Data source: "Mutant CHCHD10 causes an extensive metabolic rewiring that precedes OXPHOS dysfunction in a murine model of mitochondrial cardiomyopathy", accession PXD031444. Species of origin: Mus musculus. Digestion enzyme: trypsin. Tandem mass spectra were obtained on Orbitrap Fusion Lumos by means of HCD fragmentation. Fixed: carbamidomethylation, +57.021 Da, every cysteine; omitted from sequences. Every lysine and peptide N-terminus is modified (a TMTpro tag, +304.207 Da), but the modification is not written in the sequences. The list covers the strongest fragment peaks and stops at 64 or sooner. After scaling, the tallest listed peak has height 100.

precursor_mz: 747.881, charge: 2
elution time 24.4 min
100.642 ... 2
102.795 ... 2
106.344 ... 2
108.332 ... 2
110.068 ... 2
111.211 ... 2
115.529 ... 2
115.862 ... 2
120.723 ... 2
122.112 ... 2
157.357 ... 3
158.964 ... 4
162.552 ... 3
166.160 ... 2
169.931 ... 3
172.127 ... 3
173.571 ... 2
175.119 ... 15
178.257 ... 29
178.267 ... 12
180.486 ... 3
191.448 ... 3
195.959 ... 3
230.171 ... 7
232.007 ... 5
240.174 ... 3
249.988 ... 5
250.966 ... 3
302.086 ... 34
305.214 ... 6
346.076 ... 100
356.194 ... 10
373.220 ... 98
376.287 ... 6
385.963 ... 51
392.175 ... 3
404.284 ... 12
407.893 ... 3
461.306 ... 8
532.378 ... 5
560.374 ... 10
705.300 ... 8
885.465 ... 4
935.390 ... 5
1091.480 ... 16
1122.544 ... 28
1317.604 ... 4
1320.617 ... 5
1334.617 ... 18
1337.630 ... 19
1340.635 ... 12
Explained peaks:
- 175.12: y1+
- 305.21: whole tag
- 356.19: y3-NH3+
- 373.22: y3+
- 376.29: a1+
- 404.28: b1+
- 461.31: b2+
- 532.38: a3+
- 560.37: b3+
- 705.30: y6+
- 935.39: y8+
- 1091.48: y10+
- 1122.54: b8+
Possible sequences:
1. VGVTEGCDPTR (prob. 99%)
Modified residues: only the fixed ones | Chemical formula: C55[13C]7H104N16[15N]2O22S | Calculated mass: 1493.7469 Da | Intensity explained: 38% | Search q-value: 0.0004 | Organism: Mus musculus | Order taken from the database: T4-E5, G6-D8, P9-T10